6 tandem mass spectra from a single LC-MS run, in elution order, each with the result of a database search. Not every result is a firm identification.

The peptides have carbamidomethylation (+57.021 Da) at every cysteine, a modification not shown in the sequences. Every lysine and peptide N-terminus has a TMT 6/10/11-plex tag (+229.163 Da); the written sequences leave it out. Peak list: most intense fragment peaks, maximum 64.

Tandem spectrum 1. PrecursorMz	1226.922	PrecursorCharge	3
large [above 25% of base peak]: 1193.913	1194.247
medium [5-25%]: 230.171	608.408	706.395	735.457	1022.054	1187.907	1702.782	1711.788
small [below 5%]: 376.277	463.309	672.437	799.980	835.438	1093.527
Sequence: AKKAEQGS[+79.9663]EEEGEGEEEEEEGGESK at M+1 (90%)
PTMs: phosphorylation on S8
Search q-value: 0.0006
Precursor neutral mass: 3677.744 Da (M+1 peak)
Labelled peaks: tag ion at 230.171 | y1 at 376.277 | y2 at 463.309 | b5^2 at 608.408 | b6^2 at 672.437 | y5 at 706.395 | b8-H3PO4^2 at 735.457 | b9-H3PO4^2 at 799.980 | y6 at 835.438 | b13-H3PO4^2 at 1022.054 | y8 at 1093.527

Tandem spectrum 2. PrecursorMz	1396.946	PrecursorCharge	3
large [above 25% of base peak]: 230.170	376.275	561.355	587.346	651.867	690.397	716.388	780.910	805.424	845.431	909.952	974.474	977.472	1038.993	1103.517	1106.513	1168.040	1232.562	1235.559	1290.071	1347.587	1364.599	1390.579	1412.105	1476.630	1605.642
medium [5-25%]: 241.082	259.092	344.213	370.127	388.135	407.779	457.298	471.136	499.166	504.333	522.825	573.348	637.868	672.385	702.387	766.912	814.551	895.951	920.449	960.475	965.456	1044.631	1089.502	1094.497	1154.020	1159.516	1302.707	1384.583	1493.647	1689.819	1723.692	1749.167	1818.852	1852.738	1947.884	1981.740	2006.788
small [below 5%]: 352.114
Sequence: NLKTEEEEEEEEEEEEDDEEEEGDDEGQK at M+2 (99%)
PTMs: only the fixed ones
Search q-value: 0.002
Precursor neutral mass: 4187.816 Da (M+2 peak)
Labelled peaks: tag ion at 230.170 | int EE-H2O at 241.082 | int EE at 259.092 | b1 at 344.213 | int EEE-H2O at 370.127 | y1 at 376.275 | int EEE at 388.135 | b3^2 at 407.779 | b2 at 457.298 | y2 at 504.333 | b5^2 at 522.825 | y3 at 561.355 | b6^2 at 587.346 | b7^2 at 651.867 | y4-H2O at 672.385 | y4 at 690.397 | b8^2 at 716.388 | b9^2 at 780.910 | y5 at 805.424 | b3 at 814.551 | b10^2 at 845.431 | b11^2 at 909.952 | y6 at 920.449 | b12^2 at 974.474 | y7 at 977.472 | b13^2 at 1038.993 | b14^2 at 1103.517 | y8 at 1106.513 | b15-NH3^2 at 1159.516 | b15^2 at 1168.040 | b16^2 at 1232.562 | y9 at 1235.559 | b17^2 at 1290.071 | b18^2 at 1347.587 | y10 at 1364.599 | b19^2 at 1412.105 | b20^2 at 1476.630 | y11 at 1493.647 | y13 at 1723.692 | y14 at 1852.738

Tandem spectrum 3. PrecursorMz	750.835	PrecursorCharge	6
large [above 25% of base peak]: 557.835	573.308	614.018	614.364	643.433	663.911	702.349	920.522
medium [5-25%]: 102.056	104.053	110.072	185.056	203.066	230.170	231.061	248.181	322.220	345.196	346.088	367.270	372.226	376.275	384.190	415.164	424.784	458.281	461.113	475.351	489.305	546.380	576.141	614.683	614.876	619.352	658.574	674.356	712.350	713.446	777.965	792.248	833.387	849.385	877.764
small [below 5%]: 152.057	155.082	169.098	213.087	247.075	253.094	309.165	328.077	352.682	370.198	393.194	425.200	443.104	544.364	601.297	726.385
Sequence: DLDEM[+15.9949]DDDDDDDDVGDHDDDHPGMEVVLHEDKK at M+1 (90%)
PTMs: oxidation on M5
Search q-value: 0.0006
Precursor neutral mass: 4498.966 Da (M+1 peak)
Labelled peaks: immonium E at 102.056 | immonium M at 104.053 | immonium H at 110.072 | int PG at 155.082 | int DD-CO at 203.066 | tag ion at 230.170 | int DD at 231.061 | int DH at 253.094 | b1 at 345.196 | int DDD at 346.088 | y2^2 at 367.270 | y5^3 at 372.226 | y1 at 376.275 | int PGME at 415.164 | y3^2 at 424.784 | b2 at 458.281 | int DDDD at 461.113 | y4^2 at 489.305 | y5^2 at 557.835 | b3 at 573.308 | y12^3 at 614.018 | y7^2 at 663.911 | a4 at 674.356 | b4 at 702.349 | y8^2 at 713.446 | y9^2 at 777.965 | b5 at 849.385 | y19^3 at 877.764 | y12^2 at 920.522

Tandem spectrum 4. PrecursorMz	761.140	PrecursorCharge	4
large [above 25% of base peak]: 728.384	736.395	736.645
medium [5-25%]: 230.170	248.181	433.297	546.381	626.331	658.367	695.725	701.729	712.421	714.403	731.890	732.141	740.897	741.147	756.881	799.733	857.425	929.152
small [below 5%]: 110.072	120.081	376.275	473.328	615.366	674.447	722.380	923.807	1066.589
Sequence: ALSSSKQS[+79.9663]SSSRDDNMFQIGK at M+1 (30%); or ALS[+79.9663]SSKQSSSSRDDNMFQIGK at M+1 (20%); or ALSS[+79.9663]SKQSSSSRDDNMFQIGK at M+1 (20%); or ALSSS[+79.9663]KQSSSSRDDNMFQIGK at M+1 (20%)
Precursor neutral mass: 3040.531 Da (M+1 peak)
Labelled peaks for the leading candidate: immonium F at 120.081 | tag ion at 230.170 | y1 at 376.275 | y2 at 433.297 | a3 at 473.328 | y3 at 546.381 | b8-H3PO4^2 at 615.366 | precursor-H3PO4^4 at 736.395 | precursor-H3PO4^4 isotope at 736.645 | y13^2 at 857.425 | y7 at 1066.589

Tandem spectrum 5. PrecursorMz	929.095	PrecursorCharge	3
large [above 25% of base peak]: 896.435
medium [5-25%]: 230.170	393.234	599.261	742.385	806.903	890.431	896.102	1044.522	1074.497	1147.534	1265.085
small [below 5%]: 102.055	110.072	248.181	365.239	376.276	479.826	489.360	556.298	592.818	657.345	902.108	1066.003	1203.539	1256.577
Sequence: YYTSASGDEMVS[+79.9663]LKDYCTR at M+1 (90%)
PTMs: phosphorylation on S12
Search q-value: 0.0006
Precursor neutral mass: 2784.263 Da (M+1 peak)
Labelled peaks: immonium E at 102.055 | tag ion at 230.170 | a1 at 365.239 | b1 at 393.234 | b2 at 556.298 | y7^2 at 592.818 | y4 at 599.261 | b3 at 657.345 | y10-H3PO4^2 at 742.385 | y11-H3PO4^2 at 806.903 | precursor-H3PO4^3 at 896.102 | precursor-H3PO4^3 isotope at 896.435 | b15-H3PO4^2 at 1044.522 | y17-H3PO4^2 at 1066.003 | b8 at 1074.497 | y18-H3PO4^2 at 1147.534 | b9 at 1203.539

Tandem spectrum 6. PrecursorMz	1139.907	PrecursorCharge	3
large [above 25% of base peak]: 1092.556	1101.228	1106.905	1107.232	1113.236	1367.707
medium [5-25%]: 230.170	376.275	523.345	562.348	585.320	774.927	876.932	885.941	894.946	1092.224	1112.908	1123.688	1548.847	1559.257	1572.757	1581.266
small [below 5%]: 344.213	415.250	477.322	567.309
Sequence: NATS[+79.9663]PQVQRPSFMDYFDKQDFK at M+1 (90%)
PTMs: phosphorylation on S4
Precursor neutral mass: 3416.699 Da (M+1 peak)
Labelled peaks: tag ion at 230.170 | b1 at 344.213 | y1 at 376.275 | b2 at 415.250 | y2 at 523.345 | y5^2 at 562.348 | b4-H3PO4 at 585.320 | y8^2 at 774.927 | b14-H3PO4^2 at 885.941 | precursor-H3PO4^3 at 1106.905 | precursor-H3PO4^3 isotope at 1107.232 | y5 at 1123.688 | y18^2 at 1367.707 | y8 at 1548.847

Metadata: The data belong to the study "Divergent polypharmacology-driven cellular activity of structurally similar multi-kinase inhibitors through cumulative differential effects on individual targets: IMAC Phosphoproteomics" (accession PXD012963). The sample was taken from Homo sapiens. The digesting enzyme was trypsin. Source instrument: Q Exactive.